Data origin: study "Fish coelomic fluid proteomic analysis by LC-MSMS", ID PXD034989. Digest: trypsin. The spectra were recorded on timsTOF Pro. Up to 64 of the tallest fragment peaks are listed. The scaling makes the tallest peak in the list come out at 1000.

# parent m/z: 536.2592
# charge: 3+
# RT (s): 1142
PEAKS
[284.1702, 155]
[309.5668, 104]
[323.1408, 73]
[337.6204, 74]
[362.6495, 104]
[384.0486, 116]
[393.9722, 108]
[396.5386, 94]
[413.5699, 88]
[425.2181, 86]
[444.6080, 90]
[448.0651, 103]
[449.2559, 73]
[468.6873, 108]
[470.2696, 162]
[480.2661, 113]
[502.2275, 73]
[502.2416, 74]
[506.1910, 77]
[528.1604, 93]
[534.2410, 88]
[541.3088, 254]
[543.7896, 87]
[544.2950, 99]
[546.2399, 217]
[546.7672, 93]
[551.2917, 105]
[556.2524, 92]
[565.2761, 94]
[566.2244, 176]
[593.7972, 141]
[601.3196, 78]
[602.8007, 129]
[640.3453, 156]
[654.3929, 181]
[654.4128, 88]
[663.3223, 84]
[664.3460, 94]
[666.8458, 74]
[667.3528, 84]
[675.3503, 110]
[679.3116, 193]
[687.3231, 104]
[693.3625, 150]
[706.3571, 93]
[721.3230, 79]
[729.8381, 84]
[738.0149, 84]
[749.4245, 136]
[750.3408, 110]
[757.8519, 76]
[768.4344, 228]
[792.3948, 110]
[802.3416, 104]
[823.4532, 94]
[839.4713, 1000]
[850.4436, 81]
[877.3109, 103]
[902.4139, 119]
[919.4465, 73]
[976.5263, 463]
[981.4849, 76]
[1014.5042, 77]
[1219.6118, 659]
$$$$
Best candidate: NC[Carbamidomethyl]IDQHANLASVHK (confidence 99%)
Elemental formula: C66H107N23O22S
Monoisotopic mass: 1605.7682 Da
Share of listed intensity explained: 40%
Cleavages seen: 9 of 13
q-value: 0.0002
Measured neutral mass: 1605.756 Da
Peak labels: 284.1702 = y2, 468.6873 = b8-NH3++, 470.2696 = y4, 541.3088 = y5, 543.7896 = y10-H2O++, 544.2950 = y10-H2O++ 13C, 654.3929 = y6, 666.8458 = y12++, 667.3528 = y12++ 13C, 768.4344 = y7, 839.4713 = y8, 976.5263 = y9, 1219.6118 = y11